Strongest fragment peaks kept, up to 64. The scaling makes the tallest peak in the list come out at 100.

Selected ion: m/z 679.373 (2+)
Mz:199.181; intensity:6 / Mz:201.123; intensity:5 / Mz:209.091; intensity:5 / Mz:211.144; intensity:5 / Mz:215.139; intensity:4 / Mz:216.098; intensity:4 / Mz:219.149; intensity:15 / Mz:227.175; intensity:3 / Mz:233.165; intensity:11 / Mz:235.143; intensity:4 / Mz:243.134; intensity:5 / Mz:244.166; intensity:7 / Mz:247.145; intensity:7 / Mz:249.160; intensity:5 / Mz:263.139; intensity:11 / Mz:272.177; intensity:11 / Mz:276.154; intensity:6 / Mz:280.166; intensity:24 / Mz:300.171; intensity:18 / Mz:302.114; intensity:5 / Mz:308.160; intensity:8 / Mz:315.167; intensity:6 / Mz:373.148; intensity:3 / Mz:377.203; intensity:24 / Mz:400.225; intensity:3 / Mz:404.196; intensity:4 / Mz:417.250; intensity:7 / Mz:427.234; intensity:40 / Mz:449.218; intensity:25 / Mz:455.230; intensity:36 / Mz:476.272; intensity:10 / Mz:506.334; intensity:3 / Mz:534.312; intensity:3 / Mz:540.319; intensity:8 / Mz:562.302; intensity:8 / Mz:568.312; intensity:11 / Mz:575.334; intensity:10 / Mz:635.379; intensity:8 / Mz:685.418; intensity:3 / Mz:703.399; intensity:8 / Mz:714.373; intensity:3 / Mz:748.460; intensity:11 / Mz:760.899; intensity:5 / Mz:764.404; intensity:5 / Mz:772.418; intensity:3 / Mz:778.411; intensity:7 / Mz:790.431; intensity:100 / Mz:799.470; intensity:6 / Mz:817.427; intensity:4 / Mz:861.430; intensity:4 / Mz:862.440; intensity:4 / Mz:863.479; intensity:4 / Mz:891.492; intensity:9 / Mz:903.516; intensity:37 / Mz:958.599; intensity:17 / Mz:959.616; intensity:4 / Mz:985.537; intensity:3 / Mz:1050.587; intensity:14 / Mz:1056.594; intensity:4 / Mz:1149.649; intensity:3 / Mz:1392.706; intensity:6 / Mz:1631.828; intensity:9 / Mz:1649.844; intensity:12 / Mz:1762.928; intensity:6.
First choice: (-17.03)-QPVFISQVVTEK (almost certain, 99%)
Elemental formula: C63H100N14O19; Share of listed intensity explained: 57%; Protein: Protein transport protein Sec31A (Sec31a, Q3UPL0); Organism: Mus musculus; Neutral mass: 1356.731 Da; Order taken from the database: Q1-P2, E11-K12
Peaks accounted for: {"276.154": "y2", "377.203": "y3", "476.272": "y4", "575.334": "y5", "703.399": "y6", "790.431": "y7", "903.516": "y8", "1050.587": "y9", "1149.649": "y10", "209.091": "b2", "308.160": "b3", "455.230": "b4", "568.312": "b5", "772.418": "y7-18", "280.166": "a3", "427.234": "a4", "540.319": "a5", "201.123": "int(IS)", "216.098": "int(SQ)", "219.149": "int(VF-28)", "247.145": "int(VF)", "315.167": "int(SQV)"}

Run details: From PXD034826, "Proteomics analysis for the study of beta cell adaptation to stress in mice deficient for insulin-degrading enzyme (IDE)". The biological material was derived from Mus musculus. Sample conditions: strain: NOD; material: pancreatic islets. For digestion, trypsin was used. Data acquired on timsTOF. Charge deconvolution was applied to those fragments whose charge was readable.